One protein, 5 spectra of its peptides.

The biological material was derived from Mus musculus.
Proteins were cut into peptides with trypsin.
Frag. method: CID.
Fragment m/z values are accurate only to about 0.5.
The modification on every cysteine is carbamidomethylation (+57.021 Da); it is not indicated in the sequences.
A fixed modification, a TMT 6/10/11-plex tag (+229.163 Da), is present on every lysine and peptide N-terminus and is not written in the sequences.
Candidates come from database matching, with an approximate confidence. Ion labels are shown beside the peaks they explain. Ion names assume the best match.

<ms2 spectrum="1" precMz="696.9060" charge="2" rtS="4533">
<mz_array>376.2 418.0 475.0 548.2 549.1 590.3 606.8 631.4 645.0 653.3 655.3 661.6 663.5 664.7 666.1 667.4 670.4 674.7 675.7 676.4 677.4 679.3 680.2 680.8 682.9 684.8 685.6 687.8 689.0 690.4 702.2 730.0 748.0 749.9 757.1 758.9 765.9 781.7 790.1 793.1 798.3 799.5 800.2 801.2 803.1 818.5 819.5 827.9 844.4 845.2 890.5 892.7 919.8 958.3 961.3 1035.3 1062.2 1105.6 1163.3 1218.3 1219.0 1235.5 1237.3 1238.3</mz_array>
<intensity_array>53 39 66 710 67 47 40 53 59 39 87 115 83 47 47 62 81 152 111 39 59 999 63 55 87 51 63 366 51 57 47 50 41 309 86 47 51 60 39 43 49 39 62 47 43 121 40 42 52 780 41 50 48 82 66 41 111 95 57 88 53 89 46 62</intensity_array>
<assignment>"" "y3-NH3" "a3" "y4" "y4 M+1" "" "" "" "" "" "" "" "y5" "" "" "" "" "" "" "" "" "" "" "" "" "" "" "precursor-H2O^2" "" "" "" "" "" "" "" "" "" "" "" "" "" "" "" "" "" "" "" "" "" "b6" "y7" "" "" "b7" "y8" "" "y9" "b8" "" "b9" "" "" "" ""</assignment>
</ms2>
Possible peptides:
- TTANLDLFLR (high)

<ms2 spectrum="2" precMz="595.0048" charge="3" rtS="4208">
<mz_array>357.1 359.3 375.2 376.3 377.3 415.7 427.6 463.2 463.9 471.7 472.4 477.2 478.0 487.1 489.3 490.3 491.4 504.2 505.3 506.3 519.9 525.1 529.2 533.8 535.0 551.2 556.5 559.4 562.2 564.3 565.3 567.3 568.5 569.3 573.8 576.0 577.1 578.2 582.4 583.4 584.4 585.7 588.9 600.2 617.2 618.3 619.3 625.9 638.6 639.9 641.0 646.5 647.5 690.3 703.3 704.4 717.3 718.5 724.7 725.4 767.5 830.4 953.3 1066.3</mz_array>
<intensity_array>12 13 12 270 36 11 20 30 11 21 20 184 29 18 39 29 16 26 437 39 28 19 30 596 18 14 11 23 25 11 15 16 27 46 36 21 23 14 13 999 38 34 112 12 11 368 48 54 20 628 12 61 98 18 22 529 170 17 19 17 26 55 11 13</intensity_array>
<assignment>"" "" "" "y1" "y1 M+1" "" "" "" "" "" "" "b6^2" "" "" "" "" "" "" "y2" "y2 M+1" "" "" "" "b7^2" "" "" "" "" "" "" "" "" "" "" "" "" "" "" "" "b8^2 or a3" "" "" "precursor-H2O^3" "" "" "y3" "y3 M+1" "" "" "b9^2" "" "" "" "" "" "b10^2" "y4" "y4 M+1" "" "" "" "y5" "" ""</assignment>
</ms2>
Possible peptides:
- EHDQDVLVLEK (high)

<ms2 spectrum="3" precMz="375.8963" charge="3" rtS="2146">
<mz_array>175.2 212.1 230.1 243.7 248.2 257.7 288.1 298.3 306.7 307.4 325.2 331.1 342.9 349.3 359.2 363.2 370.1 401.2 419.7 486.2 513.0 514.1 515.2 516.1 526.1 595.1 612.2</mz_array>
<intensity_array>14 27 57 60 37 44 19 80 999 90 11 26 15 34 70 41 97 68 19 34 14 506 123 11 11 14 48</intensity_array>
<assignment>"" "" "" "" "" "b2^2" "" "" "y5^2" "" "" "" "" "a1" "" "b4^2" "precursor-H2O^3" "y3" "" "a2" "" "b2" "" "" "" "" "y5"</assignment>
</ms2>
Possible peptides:
- FHPNLLR (high)

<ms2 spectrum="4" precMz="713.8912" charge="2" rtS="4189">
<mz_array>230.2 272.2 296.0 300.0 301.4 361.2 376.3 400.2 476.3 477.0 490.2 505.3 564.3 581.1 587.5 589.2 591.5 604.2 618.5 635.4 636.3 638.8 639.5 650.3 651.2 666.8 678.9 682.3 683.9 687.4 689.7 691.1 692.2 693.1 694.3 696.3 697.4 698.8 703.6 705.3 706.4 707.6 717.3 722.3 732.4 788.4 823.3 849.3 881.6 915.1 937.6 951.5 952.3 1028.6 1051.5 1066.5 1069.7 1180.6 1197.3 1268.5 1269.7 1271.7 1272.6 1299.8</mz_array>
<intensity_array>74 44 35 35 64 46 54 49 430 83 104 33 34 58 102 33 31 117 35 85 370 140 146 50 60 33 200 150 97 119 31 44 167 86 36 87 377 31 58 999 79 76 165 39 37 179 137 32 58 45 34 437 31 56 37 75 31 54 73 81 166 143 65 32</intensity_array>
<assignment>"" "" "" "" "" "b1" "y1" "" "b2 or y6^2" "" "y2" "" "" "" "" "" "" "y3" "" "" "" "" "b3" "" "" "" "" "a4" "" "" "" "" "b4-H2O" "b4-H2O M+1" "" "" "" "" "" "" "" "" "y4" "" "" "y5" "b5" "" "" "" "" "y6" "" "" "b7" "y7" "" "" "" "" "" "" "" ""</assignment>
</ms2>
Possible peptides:
- MDYALNNK (high)

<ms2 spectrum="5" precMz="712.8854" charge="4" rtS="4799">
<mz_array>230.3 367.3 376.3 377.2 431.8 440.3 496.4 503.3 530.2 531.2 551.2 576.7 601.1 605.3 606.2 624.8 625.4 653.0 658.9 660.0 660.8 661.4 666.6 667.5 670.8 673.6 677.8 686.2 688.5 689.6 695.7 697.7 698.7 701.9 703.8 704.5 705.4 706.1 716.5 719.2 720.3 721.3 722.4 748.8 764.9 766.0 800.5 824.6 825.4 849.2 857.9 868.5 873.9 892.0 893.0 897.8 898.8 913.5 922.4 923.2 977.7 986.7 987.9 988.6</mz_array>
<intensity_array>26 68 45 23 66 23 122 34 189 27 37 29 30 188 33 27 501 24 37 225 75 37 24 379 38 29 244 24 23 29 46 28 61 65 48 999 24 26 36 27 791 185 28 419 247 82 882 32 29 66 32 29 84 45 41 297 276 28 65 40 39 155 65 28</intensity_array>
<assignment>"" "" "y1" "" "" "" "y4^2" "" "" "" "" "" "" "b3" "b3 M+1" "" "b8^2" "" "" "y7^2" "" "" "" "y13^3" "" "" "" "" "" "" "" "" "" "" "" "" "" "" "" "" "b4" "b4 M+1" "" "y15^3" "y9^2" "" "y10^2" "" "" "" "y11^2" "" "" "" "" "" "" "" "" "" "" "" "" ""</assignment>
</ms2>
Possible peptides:
- FLDDEREDAPLPTEEEKK (high)

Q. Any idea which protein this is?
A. Rap guanine nucleotide exchange factor 4 (Rapgef4, Q9EQZ6).

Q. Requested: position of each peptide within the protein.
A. FHPNLLR (47-53), FLDDEREDAPLPTEEEKK (289-306), EHDQDVLVLEK (469-479), MDYALNNK (567-574), TTANLDLFLR (809-818).

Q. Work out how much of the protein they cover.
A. Residue count: 54 covered of 1011 total (5%).